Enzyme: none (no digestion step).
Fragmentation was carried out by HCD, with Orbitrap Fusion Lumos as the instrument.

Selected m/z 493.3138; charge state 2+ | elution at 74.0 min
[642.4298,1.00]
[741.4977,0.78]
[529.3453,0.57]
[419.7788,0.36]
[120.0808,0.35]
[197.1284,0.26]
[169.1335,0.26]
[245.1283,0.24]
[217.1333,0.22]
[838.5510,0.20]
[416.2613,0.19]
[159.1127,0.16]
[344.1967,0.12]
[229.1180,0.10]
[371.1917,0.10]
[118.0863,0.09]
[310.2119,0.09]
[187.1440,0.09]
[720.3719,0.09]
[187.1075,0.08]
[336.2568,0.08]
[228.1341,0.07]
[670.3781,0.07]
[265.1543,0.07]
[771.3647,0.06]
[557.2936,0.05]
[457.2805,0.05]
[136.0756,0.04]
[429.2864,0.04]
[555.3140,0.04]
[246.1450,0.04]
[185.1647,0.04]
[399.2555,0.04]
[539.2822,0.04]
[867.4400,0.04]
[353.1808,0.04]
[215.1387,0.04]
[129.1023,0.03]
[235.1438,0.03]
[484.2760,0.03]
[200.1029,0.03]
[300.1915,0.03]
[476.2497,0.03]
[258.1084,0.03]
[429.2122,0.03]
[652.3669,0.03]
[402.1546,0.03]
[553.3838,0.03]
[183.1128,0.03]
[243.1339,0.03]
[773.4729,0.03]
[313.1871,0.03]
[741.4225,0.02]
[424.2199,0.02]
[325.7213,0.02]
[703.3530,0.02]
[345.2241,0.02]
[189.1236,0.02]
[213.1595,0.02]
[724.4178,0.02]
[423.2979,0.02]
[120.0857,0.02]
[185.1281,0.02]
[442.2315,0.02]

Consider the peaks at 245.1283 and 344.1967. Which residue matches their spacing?
The difference is 99.0684, which corresponds to valine (V), residue mass 99.0684.

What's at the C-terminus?
Alanine, A.

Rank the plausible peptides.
{"FPVILARVA": 0.99}

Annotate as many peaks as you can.
- y2, 189.1236
- y3, 345.2241
- y4, 416.2613
- y5, 529.3453
- y6, 642.4298
- y7, 741.4977
- y8, 838.5510
- y8(2+), 419.7788
- b2, 245.1283
- b3, 344.1967
- b4, 457.2805
- b7(2+), 399.2555
- a2, 217.1333
- a4, 429.2864
- int. PV-28, 169.1335
- int. LA, 185.1281
- int. VI-28, 185.1647
- int. PV, 197.1284
- int. VI, 213.1595
- int. PVI, 310.2119
- int. PVIL, 423.2979
- imm F, 120.0808

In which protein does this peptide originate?
Leptin receptor gene-related protein (LEPROT, O15243), residues 84 to 92.

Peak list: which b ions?
b2, b3, b4 and b7.

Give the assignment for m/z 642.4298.
For m/z 642.4298, the assignment is y6: the last 6 residues (ILARVA), charge 1+.

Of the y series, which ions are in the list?
y2, y3, y4, y5, y6, y7 and y8.